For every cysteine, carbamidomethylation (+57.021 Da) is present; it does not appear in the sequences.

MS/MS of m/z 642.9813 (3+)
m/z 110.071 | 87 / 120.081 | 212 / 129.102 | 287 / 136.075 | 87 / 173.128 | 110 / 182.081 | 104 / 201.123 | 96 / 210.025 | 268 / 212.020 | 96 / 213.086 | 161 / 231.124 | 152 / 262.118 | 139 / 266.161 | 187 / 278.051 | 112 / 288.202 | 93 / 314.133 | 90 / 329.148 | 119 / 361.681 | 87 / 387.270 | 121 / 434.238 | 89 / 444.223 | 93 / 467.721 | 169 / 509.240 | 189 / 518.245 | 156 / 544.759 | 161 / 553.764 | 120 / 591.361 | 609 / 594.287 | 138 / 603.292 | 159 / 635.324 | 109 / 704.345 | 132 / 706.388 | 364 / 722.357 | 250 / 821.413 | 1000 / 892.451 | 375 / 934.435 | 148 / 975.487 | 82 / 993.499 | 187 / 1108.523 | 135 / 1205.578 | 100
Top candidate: KHTGPNSPDTAN[Deamidated]DGFVRL
Confidence: 0.99
Mods: deamidation on N12 | Elemental formula: C82H127N25O29 | Monoisotopic mass: 1925.9232 Da | Precursor mass error: -0.6 ppm | Share of listed intensity explained: 76% | Backbone bonds with an ion: 11 of 17 | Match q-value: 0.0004 | Observed mass: 1925.922 Da
Fragment ions:
ion	m/z
y2	288.202
y3	387.270
y5	591.361
y6	706.388
y7	821.413
y8	892.451
y9	993.499
y10	1108.523
y11	1205.578
y11^2	603.292
b2	266.161
b6	635.324
b7	722.357
b7^2	361.681
b9	934.435
b9^2	467.721
b10^2	518.245
b11^2	553.764
y9-H2O	975.487
y11-H2O^2	594.287
b7-H2O	704.345
b10-H2O^2	509.240
b11-H2O^2	544.759
PD internal	213.086
PDT internal	314.133
immonium H	110.071
immonium F	120.081

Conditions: Sample source (organism): Homo sapiens. Sarkosyl-insoluble filaments were extracted from cortex of individuals with FTLD-TDP Type C and analysed by chymotryptic peptide mass spectrometry. The aim was to identify the proteins that make up the filaments, including ANXA11 together with TDP-43. Runs are STAGE-tip peptide fractions from two individuals. Conditions of this sample: material: prefrontal cortex, sarkosyl-insoluble filament extract; clinical group: FTLD-TDP type C; extract: sarkosyl-insoluble, chymotrypsin digest; fraction: 2. Digestion was done with chymotrypsin. Run on Q Exactive Plus, fragmented with HCD.